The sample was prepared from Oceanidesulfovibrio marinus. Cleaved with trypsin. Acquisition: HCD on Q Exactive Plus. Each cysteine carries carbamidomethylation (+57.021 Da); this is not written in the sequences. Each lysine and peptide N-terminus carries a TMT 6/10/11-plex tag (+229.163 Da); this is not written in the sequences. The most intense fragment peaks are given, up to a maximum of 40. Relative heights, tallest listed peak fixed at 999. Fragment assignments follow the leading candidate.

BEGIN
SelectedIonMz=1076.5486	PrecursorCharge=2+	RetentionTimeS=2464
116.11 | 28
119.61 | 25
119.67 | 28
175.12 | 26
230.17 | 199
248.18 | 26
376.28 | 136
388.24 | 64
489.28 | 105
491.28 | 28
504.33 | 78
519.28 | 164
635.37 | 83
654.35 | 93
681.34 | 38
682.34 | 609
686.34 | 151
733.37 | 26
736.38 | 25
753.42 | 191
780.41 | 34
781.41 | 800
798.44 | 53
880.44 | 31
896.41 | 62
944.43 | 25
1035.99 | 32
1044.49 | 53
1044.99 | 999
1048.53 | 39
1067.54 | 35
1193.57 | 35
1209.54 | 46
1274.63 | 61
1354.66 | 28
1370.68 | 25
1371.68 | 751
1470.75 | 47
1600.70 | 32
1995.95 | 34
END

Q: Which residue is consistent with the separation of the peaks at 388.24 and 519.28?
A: A difference of 131.04 is observed; it matches methionine (M), residue mass 131.04.

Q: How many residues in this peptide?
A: 14 residues long.

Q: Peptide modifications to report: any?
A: No, none.

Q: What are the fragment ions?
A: 230.17 (intact tag) | 376.28 (y1) | 388.24 (b2) | 491.28 (a3) | 504.33 (y2) | 519.28 (b3) | 635.37 (y3) | 654.35 (a4) | 682.34 (b4) | 686.34 (y9++) | 753.42 (a5) | 781.41 (b5) | 798.44 (y4) | 1048.53 (y6) | 1067.54 (precursor-H2O++) | 1274.63 (y8) | 1354.66 (b10) | 1371.68 (y9) | 1470.75 (y10)

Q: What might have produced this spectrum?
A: GTMYVPPESYYMQK, 0.99

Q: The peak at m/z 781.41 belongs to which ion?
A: The signal at m/z 781.41 is annotated b5: the first 5 residues (GTMYV), charge 1+.

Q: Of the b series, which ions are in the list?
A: b2, b3, b4, b5 and b10.

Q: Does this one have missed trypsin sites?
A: No, none.